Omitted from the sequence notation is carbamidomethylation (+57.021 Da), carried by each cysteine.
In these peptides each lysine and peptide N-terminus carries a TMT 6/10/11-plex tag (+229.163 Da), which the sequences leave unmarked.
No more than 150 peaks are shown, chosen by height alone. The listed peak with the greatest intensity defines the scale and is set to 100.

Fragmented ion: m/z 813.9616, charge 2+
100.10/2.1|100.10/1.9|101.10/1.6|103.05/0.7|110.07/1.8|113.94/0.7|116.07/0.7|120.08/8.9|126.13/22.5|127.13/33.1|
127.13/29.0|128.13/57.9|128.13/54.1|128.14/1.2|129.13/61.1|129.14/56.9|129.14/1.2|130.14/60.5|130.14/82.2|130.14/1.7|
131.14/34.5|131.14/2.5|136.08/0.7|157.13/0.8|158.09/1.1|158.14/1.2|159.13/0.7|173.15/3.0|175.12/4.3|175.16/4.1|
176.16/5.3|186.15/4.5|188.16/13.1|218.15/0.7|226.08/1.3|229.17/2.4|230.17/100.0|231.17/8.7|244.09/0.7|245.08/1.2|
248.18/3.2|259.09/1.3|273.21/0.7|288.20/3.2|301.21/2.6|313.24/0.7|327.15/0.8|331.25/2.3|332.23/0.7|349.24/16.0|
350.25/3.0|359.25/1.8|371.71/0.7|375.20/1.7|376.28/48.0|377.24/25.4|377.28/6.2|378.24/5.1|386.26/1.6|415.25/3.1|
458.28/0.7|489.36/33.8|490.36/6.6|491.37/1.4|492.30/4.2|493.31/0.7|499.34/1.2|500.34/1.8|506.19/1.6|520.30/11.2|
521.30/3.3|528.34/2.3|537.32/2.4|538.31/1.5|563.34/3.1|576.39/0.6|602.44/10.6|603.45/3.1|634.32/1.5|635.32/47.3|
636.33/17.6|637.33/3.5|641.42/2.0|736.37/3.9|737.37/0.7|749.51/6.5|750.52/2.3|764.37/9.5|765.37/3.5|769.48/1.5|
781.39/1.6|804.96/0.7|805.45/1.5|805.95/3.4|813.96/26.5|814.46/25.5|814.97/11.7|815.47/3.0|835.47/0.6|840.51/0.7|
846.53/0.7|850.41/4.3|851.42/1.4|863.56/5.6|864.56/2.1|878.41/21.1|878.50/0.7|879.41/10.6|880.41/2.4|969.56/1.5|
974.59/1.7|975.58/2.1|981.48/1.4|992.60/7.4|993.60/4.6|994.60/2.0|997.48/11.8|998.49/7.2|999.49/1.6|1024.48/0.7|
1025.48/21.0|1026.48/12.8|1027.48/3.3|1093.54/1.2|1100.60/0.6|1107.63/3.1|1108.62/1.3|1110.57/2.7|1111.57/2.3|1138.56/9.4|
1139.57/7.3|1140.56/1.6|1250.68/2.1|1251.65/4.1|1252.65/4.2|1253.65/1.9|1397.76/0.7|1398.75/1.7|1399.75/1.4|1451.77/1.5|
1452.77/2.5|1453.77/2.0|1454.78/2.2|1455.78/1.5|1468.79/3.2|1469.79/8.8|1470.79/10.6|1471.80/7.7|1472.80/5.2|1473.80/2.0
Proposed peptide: FE[Methyl]DENFILK (90%)
Mods: methylation on E2 | Molecular formula: C71[13C]8H121N13[15N]2O21 | Monoisotopic mass: 1625.9071 Da | Precursor error: +1.0 ppm | Bonds covered: 8 of 8 | Organism: Mus musculus
Annotation:
immonium F	120.08
tag reporter	126.13
tag reporter	127.13
tag reporter	127.13
tag reporter	128.13
tag reporter	128.13
tag reporter	128.14
tag reporter	129.13
tag reporter	129.14
tag reporter	129.14
tag reporter	130.14
tag reporter	130.14
tag reporter	130.14
tag reporter	131.14
tag reporter	131.14
internal EN-H2O	226.08
tag ion	230.17
tag ion+i	231.17
internal EN	244.09
internal DE	245.08
internal E[Methyl]D	259.09
a1	349.24
a1+i	350.25
y1-NH3	359.25
internal NFI	375.20
y1	376.28
b1	377.24
y1+i	377.28
b1+i	378.24
y2	489.36
y2+i	490.36
y2+2i	491.37
a2	492.30
a2+i	493.31
internal DENF	506.19
b2	520.30
b2+i	521.30
y3	602.44
y3+i	603.45
b3	635.32
b3+i	636.33
b3+2i	637.33
a4	736.37
a4+i	737.37
y4	749.51
y4+i	750.52
b4	764.37
b4+i	765.37
prec-H2O²⁺	804.96
prec-NH3²⁺	805.45
prec²⁺	813.96
prec²⁺+i	814.46
prec²⁺+2i	814.97
prec²⁺+3i	815.47
y5-NH3	846.53
a5	850.41
a5+i	851.42
y5	863.56
y5+i	864.56
b5	878.41
b5+i	879.41
b5+2i	880.41
y6-H2O	974.59
y6-H2O+i	975.58
y6	992.60
y6+i	993.60
y6+2i	994.60
a6	997.48
a6+i	998.49
a6+2i	999.49
b6	1025.48
b6+i	1026.48
b6+2i	1027.48
y7	1107.63
y7+i	1108.62
a7	1110.57
a7+i	1111.57
b7	1138.56
b7+i	1139.57
b7+2i	1140.56
y8	1250.68
b8	1251.65
b8+i	1252.65
b8+2i	1253.65

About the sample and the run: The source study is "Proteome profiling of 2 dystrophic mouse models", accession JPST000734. In terms of species, the sample is from Mus musculus. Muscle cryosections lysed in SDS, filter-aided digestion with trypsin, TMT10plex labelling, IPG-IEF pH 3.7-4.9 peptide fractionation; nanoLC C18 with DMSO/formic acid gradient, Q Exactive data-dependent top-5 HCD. Conditions of this sample: strain: C57BL/6 background; material: tibialis anterior muscle; health: mixed: healthy and Duchenne muscular dystrophy models; time: 16 weeks of age; multiplexed genotypes: wild type, mdx, mdx52 (3 mice each); fraction: IEF fraction 39. The enzyme used for digestion was trypsin. The instrument was Q Exactive, and the fragmentation method was HCD.